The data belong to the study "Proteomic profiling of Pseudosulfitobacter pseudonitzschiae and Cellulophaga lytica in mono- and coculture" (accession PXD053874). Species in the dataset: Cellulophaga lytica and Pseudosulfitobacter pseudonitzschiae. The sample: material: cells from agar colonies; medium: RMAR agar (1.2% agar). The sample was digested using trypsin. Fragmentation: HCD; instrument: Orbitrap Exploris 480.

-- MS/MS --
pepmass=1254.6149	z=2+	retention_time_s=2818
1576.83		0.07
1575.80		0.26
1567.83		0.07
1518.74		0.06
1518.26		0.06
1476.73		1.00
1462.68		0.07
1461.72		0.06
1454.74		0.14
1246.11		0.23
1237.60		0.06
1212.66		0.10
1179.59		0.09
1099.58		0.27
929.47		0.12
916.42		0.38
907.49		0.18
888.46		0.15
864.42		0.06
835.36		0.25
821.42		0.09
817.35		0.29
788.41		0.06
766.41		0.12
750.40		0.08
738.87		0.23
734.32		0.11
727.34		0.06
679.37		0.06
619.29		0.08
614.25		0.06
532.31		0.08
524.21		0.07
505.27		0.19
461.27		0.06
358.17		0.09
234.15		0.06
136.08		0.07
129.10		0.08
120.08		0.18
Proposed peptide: ELFYLDHFYELEKEFPNFK, probability 0.60
Observed mass: 2507.215 Da
Peaks accounted for:
prec-NH3++	1246.11
y4	505.27
Imm-F	120.08
y1-H2O	129.10
Imm-Y	136.08
b13++	864.42
Further peaks fit a co-eluting peptide: GIGPQMEQTLNQIGIYSFAQVSK (2+), giving y4 461.27, y5 532.31, y7 766.41, y8 929.47, y10 1099.58, y11 1212.66